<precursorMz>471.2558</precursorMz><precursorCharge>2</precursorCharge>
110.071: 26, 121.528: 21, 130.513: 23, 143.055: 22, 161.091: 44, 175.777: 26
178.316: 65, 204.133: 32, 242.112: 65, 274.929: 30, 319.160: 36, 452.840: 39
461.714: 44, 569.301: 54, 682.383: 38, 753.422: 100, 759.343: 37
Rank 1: TSAILHDGK - almost certain
PTMs: none | Precursor error: -0.8 ppm | Explained intensity: 56% | Cleavages seen: 5 of 8 | Observed mass: 940.497 Da
Assignments: 110.071 (H immonium) | 161.091 (a2) | 204.133 (y2) | 242.112 (b3-H2O) | 319.160 (y3) | 569.301 (y5) | 682.383 (y6) | 753.422 (y7)

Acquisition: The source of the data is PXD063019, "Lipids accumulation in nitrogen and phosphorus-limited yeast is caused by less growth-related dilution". The study's record names Yarrowia lipolytica and Rhodotorula toruloides. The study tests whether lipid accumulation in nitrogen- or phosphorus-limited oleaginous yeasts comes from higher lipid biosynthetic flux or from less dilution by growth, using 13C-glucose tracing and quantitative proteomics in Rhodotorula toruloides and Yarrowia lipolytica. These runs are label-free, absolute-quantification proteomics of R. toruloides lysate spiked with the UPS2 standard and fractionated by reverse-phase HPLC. Recorded for this sample: strain: IFO0880; material: cells; method: label-free data-dependent acquisition, Orbitrap Fusion Lumos. The protease used was trypsin. The method of fragmentation was HCD.